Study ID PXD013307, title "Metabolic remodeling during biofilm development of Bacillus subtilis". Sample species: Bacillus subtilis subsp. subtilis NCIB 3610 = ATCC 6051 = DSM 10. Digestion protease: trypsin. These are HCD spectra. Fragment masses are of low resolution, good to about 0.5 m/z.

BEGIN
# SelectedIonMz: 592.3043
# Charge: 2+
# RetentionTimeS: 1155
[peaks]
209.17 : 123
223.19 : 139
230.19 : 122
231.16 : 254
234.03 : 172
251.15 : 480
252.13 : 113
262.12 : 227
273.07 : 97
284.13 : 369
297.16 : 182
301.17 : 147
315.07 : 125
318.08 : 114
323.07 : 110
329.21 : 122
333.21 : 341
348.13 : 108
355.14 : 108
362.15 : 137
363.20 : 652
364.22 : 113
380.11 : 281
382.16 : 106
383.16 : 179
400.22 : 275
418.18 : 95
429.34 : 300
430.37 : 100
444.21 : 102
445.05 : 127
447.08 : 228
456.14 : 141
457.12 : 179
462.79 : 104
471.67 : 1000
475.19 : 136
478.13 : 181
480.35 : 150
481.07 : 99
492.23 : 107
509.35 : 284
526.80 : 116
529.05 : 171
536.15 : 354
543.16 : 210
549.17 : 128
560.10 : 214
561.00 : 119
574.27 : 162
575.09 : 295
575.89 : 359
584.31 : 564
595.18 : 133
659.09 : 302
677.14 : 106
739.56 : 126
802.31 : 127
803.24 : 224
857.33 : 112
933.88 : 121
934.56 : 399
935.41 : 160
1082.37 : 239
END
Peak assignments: 223.19 is a2 | 251.15 is b2 | 329.21 is y3-17 | 382.16 is b3 | 536.15 is y10^2 | 802.31 is y8
Plausible peptides: {"IHMTGQAVGNR": "90%"}
Molecular formula: C48H82N18O15S
Calculated monoisotopic mass: 1182.5928 Da
Share of listed intensity explained: 10%
From protein: HTH-type transcriptional regulator LrpB (lrpB, P96653)
Position in protein: 29-39
Order not fixed by the main ion series: T4-R11